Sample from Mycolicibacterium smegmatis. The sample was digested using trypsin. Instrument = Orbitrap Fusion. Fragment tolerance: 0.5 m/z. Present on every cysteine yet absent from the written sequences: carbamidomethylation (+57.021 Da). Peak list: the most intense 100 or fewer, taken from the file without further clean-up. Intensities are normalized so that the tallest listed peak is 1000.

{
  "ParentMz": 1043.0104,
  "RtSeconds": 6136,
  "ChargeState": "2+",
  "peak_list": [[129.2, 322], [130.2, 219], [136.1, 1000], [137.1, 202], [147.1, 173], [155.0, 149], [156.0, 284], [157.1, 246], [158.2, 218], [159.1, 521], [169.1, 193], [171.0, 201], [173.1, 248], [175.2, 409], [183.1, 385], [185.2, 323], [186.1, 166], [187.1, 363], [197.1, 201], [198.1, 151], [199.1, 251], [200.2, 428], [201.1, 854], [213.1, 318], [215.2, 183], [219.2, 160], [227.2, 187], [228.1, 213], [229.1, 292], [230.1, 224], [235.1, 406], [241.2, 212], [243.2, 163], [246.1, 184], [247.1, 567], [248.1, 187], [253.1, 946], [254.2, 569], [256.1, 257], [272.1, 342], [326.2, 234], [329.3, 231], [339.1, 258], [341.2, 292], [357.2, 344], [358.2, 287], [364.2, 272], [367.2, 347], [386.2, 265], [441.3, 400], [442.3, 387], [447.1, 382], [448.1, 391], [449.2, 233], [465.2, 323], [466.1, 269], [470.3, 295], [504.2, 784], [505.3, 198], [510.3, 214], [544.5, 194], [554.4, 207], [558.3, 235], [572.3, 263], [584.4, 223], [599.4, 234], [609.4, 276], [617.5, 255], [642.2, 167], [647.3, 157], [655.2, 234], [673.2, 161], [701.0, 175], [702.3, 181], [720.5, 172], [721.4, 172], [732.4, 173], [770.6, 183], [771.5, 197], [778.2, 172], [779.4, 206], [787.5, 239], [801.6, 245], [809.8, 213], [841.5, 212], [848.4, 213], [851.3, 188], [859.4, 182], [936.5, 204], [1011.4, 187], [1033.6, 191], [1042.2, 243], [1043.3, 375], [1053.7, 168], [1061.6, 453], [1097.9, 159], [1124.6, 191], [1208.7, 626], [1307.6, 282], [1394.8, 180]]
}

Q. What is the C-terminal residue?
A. Lysine, written K.

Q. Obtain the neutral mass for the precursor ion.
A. (m/z − 1.00728) × 2 = 2084.006 Da.

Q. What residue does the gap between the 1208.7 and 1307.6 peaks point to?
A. A difference of 98.9 is observed; it matches valine (V), residue mass 99.1.

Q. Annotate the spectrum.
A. 504.2 is y5, 1208.7 is y11, 1061.6 is y10, 200.2 is y2-H2O, 129.2 is y1-H2O, 1307.6 is y12, 386.2 is b5-H2O, 572.3 is b6-H2O, 617.5 is y6, 599.4 is y6-H2O, 841.5 is y8-H2O or y15 2+, 505.3 is y5 13C, 859.4 is y8 or b9-H2O, 1394.8 is y13, 147.1 is y1, 778.2 is b8, 673.2 is b7-H2O

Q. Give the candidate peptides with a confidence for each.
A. ASGTSWTSVFSDELISQAAK
P(correct): 99%